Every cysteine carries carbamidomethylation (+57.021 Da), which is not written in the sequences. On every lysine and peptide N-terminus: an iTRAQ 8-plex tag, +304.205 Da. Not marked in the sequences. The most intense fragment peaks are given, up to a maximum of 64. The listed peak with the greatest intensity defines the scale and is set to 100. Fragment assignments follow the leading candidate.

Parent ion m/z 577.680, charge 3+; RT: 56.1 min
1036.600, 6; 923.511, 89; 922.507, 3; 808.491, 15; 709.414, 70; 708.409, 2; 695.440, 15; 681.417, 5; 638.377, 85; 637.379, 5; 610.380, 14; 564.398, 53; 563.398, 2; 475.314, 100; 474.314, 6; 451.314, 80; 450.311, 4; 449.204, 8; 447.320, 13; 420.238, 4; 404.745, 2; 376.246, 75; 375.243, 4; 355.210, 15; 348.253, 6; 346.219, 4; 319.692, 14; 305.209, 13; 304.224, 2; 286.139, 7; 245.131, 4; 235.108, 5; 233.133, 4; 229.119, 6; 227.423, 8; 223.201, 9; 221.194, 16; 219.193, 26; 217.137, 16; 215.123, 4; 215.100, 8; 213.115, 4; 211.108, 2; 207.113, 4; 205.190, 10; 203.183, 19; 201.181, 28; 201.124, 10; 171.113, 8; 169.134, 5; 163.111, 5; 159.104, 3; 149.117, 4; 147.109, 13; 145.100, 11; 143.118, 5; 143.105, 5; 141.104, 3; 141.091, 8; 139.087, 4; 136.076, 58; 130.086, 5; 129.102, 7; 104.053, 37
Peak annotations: 451.31 -> y1 +K, 564.40 -> y2 +L, 695.44 -> y3 +M, 376.25 -> b1 +A, 475.31 -> b2 +V, 638.38 -> b3 +Y, 709.41 -> b4 +A, 808.49 -> b5 +V, 923.51 -> b6 +D, 1036.60 -> b7 +L, 348.25 -> a1, 447.32 -> a2, 610.38 -> a3, 681.42 -> a4, 143.12 -> int. AV-CO, 171.11 -> int. AV, 201.12 -> int. DL-CO, 207.11 -> int. YA-CO, 215.10 -> int. VD, 217.14 -> int. LM-CO, 229.12 -> int. DL, 235.11 -> int. YA, 245.13 -> int. LM, 286.14 -> int. AVD, 104.05 -> imm(M), 136.08 -> imm(Y), 305.21 -> whole tag
Possible sequences:
1) AVYAVDLMLK (high)
Modified residues: only the fixed ones | Monoisotopic mass: 1730.0262 Da | Intensity explained: 74% | Bond coverage: 9 of 9 | Precursor neutral mass: 1730.018 Da | Residues whose order the peaks leave open: none

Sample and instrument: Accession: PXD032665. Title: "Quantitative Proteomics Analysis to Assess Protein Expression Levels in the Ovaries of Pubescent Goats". Sample species: Capra hircus. Recorded for this sample: strain: Anhui white goat; material: ovary; itraq mix: prepubertal and pubertal ovaries. Peptides were produced with trypsin as the protease. The mass spectrometer was Q Exactive HF.